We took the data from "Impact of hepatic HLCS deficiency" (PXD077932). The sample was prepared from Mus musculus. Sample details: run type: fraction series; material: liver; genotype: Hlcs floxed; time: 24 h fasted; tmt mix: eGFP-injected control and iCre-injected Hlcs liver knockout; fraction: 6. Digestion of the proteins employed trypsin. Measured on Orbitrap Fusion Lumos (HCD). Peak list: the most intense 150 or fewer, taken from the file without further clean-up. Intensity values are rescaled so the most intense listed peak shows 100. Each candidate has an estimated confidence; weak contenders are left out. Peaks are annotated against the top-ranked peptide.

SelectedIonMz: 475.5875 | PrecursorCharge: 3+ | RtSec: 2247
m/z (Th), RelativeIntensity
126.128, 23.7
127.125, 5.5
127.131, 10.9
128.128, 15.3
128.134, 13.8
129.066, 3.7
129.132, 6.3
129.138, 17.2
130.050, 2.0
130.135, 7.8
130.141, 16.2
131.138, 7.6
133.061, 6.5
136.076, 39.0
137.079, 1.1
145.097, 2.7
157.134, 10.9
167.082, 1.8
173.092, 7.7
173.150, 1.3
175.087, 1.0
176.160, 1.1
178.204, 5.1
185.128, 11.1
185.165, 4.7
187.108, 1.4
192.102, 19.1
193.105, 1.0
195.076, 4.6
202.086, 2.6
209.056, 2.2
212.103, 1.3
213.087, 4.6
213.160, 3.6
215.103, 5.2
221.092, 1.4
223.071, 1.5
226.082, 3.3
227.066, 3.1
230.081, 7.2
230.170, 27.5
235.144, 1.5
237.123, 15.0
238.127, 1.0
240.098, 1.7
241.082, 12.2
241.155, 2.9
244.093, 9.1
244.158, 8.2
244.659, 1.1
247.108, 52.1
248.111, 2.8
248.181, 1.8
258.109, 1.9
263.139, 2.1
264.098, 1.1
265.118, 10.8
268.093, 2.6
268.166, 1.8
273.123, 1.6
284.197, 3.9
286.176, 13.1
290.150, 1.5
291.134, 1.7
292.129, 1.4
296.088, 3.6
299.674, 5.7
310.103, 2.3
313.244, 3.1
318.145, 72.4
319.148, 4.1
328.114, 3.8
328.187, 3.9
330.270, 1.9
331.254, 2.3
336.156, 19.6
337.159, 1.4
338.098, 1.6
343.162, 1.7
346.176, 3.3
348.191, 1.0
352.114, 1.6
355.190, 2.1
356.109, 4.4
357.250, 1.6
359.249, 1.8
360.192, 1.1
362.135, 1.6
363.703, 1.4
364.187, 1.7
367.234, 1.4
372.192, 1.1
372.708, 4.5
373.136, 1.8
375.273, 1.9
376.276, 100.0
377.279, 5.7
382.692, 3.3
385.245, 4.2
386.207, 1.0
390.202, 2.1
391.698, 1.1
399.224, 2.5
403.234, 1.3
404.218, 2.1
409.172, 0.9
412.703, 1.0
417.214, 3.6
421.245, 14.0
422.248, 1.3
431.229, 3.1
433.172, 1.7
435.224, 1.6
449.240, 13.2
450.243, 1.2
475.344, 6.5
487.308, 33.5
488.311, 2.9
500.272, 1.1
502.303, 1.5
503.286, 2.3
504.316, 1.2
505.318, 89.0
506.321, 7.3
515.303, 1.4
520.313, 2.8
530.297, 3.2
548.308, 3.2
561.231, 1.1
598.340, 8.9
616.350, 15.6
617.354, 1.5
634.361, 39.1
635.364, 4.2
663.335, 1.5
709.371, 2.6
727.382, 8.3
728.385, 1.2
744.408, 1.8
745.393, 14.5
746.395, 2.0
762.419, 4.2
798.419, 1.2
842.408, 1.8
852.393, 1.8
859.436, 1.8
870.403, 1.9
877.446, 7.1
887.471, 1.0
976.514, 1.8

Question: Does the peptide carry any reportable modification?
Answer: Yes, the peptide is modified: a TMT 6/10/11-plex tag on K10.

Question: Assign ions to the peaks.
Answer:
| m/z | ion |
|---|---|
| 376.276 | y1 +K[TMT6plex] |
| 505.318 | y2 +E |
| 634.361 | y3 +E |
| 762.419 | y4 +Q |
| 877.446 | y5 +D |
| 976.514 | y6 +V |
| 265.118 | b2 +YT |
| 336.156 | b3 +A |
| 449.240 | b4 +L |
| 548.308 | b5 +V |
| 663.335 | b6 +D |
| 359.249 | y1-NH3 |
| 487.308 | y2-H2O |
| 244.158 | y2-H2O++ |
| 616.350 | y3-H2O |
| 744.408 | y4-H2O |
| 745.393 | y4-NH3 |
| 372.708 | y4-H2O++ |
| 859.436 | y5-H2O |
| 247.108 | b2-H2O |
| 318.145 | b3-H2O |
| 431.229 | b4-H2O |
| 530.297 | b5-H2O |
| 237.123 | a2 |
| 421.245 | a4 |
| 520.313 | a5 |
| 145.097 | TA-CO internal |
| 157.134 | AL-CO internal |
| 173.092 | TA internal |
| 185.128 | AL internal |
| 185.165 | LV-CO internal |
| 187.108 | VD-CO internal |
| 213.160 | LV internal |
| 215.103 | VD internal |
| 240.098 | QE-H2O internal |
| 244.093 | DQ internal |
| 258.109 | QE internal |
| 268.166 | TAL-H2O internal |
| 284.197 | ALV internal |
| 286.176 | TAL internal |
| 328.187 | LVD internal |
| 343.162 | VDQ internal |
| 373.136 | DQE internal |
| 385.245 | TALV internal |
| 399.224 | ALVD internal |
| 136.076 | imm Y |
| 230.170 | intact tag |
| 126.128 | reporter ion |
| 127.125 | reporter ion |
| 127.131 | reporter ion |
| 128.128 | reporter ion |
| 128.134 | reporter ion |
| 129.132 | reporter ion |
| 129.138 | reporter ion |
| 130.135 | reporter ion |
| 130.141 | reporter ion |
| 131.138 | reporter ion |
| 137.079 | imm Y M+1 |
| 238.127 | a2 M+1 |
| 244.659 | y2-H2O++ M+1 |
| 248.111 | b2-H2O M+1 |
| 319.148 | b3-H2O M+1 |
| 337.159 | b3 M+1 |
| 377.279 | y1 M+1 |
| 422.248 | a4 M+1 |
| 450.243 | b4 M+1 |
| 488.311 | y2-H2O M+1 |
| 506.321 | y2 M+1 |
| 617.354 | y3-H2O M+1 |
| 635.364 | y3 M+1 |
| 746.395 | y4-NH3 M+1 |

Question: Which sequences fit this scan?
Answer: YTALVDQEEK[TMT6plex]
Confidence: high

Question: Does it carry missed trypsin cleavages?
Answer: No missed sites.

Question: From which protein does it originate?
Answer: ATP synthase peripheral stalk subunit d, mitochondrial (Atp5pd, Q9DCX2), residues 86 to 95.